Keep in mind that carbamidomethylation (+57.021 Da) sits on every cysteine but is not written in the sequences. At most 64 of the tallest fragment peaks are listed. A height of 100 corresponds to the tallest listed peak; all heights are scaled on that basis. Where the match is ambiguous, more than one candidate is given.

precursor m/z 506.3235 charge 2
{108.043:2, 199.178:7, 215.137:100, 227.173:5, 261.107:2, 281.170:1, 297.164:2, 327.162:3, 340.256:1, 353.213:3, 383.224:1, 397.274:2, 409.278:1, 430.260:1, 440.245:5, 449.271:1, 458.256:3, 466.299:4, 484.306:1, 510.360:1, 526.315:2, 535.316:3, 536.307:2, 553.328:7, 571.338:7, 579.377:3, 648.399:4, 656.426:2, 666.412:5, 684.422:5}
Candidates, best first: {"LLLSSLGIPV": "50%"}
Observed mass: 1010.632 Da
Annotation:
* 199.178 = a2
* 215.137 = y2
* 227.173 = b2
* 340.256 = b3
* 409.278 = b4-18
* 666.412 = b7-18
* 684.422 = b7

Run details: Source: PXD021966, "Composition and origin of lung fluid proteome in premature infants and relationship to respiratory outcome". The analysed material came from Homo sapiens. Sample conditions: material: tracheal aspirate; clinical group: intubated premature infant with lung injury. Enzymatic digestion was performed using trypsin. Which instrument and fragmentation? Q Exactive and HCD.